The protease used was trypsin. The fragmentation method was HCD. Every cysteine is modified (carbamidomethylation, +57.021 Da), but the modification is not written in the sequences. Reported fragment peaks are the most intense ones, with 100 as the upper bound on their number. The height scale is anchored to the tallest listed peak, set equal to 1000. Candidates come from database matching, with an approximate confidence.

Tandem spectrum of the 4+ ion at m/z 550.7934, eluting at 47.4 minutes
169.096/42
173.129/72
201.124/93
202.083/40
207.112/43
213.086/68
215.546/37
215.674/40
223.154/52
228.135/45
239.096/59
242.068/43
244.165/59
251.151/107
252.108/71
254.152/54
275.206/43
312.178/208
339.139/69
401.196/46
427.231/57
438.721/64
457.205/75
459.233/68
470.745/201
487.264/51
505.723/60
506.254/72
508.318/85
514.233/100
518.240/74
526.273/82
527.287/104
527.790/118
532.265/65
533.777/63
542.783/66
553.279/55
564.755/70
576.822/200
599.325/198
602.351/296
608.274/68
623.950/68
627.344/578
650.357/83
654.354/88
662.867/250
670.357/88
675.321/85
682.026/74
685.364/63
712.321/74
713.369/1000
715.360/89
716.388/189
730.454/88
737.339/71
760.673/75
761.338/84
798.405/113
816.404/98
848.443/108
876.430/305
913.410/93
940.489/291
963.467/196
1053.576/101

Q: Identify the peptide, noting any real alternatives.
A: [Carbamyl]-LARASGNYATVISHNPETKK [0.99]

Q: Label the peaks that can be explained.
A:
mz,ion
275.206,y2+
602.351,y5+
716.388,y6+
427.231,y7++
940.489,y8+
470.745,y8++
1053.576,y9+
527.287,y9++
576.822,y10++
627.344,y11++
662.867,y12++
682.026,y19+++
228.135,b2+
599.325,b6+
713.369,b7+
876.430,b8+
438.721,b8++
848.443,b16++
963.467,b18++
685.364,b19+++
654.354,y12-NH3++
173.129,int TV-CO
201.124,int TV
252.108,int HN
339.139,int SHN
527.790,y9++ isotope

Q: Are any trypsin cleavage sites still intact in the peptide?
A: 2 left uncut: after R3 and K19.

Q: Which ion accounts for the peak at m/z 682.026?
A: m/z 682.026 = y19+++; the last 19 residues (ARASGNYATVISHNPETKK), charge 3+.

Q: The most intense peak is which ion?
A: You are looking at b7+ at m/z 713.369, which corresponds to the first 7 residues (LARASGN), charge 1+.